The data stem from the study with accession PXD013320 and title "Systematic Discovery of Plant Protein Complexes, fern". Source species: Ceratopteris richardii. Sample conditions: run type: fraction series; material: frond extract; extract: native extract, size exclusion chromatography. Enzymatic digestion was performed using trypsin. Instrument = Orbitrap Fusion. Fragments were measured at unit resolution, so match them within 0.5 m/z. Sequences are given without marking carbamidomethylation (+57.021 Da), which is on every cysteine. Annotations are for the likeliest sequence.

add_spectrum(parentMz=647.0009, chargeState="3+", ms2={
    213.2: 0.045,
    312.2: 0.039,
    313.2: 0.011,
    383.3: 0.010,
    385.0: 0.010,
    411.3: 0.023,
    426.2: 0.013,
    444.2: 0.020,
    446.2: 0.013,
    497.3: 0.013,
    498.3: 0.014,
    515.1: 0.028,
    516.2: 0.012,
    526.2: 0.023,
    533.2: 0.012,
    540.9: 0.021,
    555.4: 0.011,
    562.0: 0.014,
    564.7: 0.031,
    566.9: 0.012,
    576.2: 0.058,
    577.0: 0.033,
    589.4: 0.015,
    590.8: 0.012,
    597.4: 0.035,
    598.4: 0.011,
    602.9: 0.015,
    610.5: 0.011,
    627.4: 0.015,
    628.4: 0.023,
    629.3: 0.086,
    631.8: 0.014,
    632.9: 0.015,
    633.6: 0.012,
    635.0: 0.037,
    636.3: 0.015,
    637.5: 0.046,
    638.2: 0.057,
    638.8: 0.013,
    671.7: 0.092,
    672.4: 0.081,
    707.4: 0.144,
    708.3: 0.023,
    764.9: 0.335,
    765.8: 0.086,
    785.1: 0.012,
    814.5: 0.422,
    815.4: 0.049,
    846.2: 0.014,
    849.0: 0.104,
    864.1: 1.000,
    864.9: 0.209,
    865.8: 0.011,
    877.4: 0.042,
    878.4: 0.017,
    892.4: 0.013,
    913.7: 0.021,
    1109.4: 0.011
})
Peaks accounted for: 864.1 y16 2+, 814.5 y15 2+, 764.9 y14 2+, 707.4 y13 2+, 671.7 y12 2+, 213.2 b2, 312.2 b3, 597.4 b6, 411.3 b4, 526.2 b5, 913.7 y17 2+, 598.4 b6 M+1
Best match: IVVVDAPLPGSSNDDERR
Reliability: probable
PTMs: none
Precursor error: +0.1 ppm
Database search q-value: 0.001
Protein's organism: Ceratopteris richardii
Measured neutral mass: 1937.981 Da
Order not fixed by the main ion series: P7-R18